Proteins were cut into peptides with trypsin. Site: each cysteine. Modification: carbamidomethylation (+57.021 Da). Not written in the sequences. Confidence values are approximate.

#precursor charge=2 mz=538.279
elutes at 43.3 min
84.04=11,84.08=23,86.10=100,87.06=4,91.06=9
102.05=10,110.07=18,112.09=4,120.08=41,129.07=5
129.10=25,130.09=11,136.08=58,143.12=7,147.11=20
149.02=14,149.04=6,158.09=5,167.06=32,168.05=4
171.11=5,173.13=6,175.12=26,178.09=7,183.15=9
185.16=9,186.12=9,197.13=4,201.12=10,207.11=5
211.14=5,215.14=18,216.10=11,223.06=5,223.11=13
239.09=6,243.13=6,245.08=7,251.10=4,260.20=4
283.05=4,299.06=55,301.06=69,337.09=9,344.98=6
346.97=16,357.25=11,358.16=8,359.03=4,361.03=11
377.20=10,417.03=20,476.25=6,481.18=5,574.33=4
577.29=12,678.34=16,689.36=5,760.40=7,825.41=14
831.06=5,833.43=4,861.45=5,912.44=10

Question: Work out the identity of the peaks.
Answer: imm. L/I (86.10); y1-H2O (129.10); imm. K-NH3 (84.08); y1 (147.11); a2 (215.14); y1-NH3 (130.09); imm. E-H2O (84.04); y3 (377.20); imm. E (102.05); b3 (358.16); b2 (243.13); y7 (833.43)

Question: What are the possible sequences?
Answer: LEDELVTEK (high)

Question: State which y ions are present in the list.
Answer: y1, y3 and y7.

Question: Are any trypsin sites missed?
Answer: None were missed.

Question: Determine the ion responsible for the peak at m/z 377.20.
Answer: Ion y3 is the peak at m/z 377.20: the last 3 residues (TEK), charge 1+.

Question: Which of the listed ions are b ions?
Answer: b2 and b3.